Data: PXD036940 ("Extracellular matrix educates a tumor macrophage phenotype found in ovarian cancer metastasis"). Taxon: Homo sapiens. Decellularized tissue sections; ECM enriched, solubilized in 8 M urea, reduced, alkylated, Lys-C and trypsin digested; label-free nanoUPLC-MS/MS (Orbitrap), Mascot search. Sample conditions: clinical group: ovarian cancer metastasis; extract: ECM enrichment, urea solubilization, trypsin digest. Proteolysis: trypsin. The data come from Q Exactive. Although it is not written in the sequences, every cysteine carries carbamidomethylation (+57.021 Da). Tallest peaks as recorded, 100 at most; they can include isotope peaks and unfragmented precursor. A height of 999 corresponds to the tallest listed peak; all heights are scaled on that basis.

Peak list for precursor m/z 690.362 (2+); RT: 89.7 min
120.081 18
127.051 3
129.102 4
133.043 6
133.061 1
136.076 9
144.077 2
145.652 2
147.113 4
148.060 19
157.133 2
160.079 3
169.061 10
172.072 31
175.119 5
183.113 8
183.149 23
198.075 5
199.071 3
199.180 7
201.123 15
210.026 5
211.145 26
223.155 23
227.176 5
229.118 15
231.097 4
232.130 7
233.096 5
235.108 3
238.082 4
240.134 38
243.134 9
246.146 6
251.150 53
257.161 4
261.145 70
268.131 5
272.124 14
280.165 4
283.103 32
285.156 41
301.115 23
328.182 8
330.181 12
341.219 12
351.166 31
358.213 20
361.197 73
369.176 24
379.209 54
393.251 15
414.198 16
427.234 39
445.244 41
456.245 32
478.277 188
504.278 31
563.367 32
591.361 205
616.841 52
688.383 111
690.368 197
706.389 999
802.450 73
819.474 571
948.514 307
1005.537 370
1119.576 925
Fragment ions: [(706.389, "b6"), (1119.576, "b10"), (819.474, "b7"), (1005.537, "b9"), (948.514, "b8"), (591.361, "b5"), (478.277, "b4"), (688.383, "b6-18"), (802.450, "b7-17"), (361.197, "b3-18"), (261.145, "y2"), (379.209, "b3"), (251.150, "b2"), (616.841, "b11^2+"), (285.156, "int(GNL)"), (283.103, "int(EGN-18)"), (456.245, "int(QVLD)"), (563.367, "a5"), (172.072, "int(GN)"), (223.155, "a2"), (301.115, "int(EGN)"), (148.060, "y1"), (414.198, "y4-18"), (201.123, "int(LD-28)"), (229.118, "int(LD)"), (341.219, "int(LQV)"), (243.134, "y2-18"), (144.077, "int(GN-28)")]
Candidate sequences: {"HLQVLDIEGNLE": "confident"}
Elemental formula: C60H98N16O21; Backbone bonds with an ion: 10 of 11; Protein: Podocan (PODN, Q7Z5L7); Protein positions: 573-584; Peptide ends: one end was not made by the enzyme; Order not fixed by the main ion series: H1-L2